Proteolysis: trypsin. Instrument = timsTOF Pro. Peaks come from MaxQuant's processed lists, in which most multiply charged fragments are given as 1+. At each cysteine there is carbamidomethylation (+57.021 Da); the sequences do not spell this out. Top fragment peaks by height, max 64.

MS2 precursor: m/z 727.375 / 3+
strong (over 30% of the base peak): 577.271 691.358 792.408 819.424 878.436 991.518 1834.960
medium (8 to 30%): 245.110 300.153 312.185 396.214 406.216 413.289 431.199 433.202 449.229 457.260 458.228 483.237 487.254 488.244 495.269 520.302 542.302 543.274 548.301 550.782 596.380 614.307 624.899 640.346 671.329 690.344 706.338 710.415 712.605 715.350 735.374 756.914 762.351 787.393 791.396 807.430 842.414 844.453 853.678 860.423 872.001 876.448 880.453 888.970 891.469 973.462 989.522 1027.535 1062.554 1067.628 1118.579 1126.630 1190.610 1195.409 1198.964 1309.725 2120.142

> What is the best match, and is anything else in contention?
LADKDLYVAEALSTLESWR
Chance of being right: 98%
Competing matches: none in contention

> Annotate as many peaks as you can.
878.436	y7+
819.424	b7+
577.271	y4+
991.518	y8+
791.396	y6+
860.423	y7-H2O+
300.153	b3+
989.522	b9+
431.199	y3-NH3+
1118.579	b10+
543.274	b5+
487.254	y8-H2O++
495.269	b9++
550.782	b10-H2O++
690.344	y5+
1062.554	y9+

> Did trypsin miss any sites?
1 skipped, after K4.